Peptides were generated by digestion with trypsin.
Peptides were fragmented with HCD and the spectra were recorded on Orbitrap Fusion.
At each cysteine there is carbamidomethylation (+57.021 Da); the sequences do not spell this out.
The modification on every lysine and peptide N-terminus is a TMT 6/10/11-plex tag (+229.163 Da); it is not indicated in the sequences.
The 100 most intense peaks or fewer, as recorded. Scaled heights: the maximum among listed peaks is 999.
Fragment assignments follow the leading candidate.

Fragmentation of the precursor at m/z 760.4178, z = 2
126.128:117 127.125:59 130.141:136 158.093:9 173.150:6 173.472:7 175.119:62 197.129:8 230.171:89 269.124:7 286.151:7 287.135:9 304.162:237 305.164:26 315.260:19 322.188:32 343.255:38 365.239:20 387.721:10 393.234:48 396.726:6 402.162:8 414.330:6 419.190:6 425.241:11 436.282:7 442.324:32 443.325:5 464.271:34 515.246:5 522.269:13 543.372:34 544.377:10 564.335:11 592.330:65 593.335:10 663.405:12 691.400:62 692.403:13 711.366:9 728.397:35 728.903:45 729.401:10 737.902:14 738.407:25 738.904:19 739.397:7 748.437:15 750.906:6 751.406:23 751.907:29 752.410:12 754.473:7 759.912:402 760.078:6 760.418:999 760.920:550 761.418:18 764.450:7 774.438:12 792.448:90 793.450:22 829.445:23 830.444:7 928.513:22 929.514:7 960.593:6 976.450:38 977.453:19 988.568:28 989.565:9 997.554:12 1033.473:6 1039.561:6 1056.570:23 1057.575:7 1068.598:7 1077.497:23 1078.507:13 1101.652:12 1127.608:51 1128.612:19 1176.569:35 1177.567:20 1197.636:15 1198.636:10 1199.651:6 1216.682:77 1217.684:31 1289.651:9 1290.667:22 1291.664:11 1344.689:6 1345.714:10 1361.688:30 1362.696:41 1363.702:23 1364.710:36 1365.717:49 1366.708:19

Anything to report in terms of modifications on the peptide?
No reportable modification.

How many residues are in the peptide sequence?
Residue count: 11.

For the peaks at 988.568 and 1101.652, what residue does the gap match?
A gap of 113.084 fits leucine or isoleucine (L/I), residue mass 113.084.

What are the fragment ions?
175.119: y1, 304.162: y2, 419.190: y3, 728.397: y6, 829.445: y7, 928.513: y8, 1056.570: y9, 1127.608: y10, 393.234: b1, 464.271: b2, 592.330: b3, 691.400: b4, 792.448: b5, 988.568: b7, 1101.652: b8, 1216.682: b9, 1345.714: b10, 158.093: y1-NH3, 286.151: y2-H2O, 287.135: y2-NH3, 402.162: y3-NH3, 515.246: y4-NH3, 711.366: y6-NH3, 774.438: b5-H2O, 365.239: a1, 564.335: a3, 663.405: a4, 764.450: a5, 751.907: p-NH3^2+, 760.418: p^2+, 197.129: int. PV, 425.241: int. PVID, 230.171: tag ion, 126.128: tag reporter, 127.125: tag reporter, 130.141: tag reporter, 305.164: y2 isotope, 593.335: b3 isotope, 692.403: b4 isotope, 729.401: y6 isotope, 752.410: p-NH3^2+ isotope, 760.920: p^2+ isotope, 761.418: p^2+ 2nd isotope, 793.450: b5 isotope, 830.444: y7 isotope, 929.514: y8 isotope, 989.565: b7 isotope, 1057.575: y9 isotope, 1128.612: y10 isotope, 1217.684: b9 isotope

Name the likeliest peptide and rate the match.
YAQVTPVIDER (confidence 99%)

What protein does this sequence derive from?
formate C-acetyltransferase (pfl, Q1RS83), residues 638 to 648 (other genes whose proteins hold it: 1).

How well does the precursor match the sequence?
Calc. m/z 760.4195, error -2.3 ppm.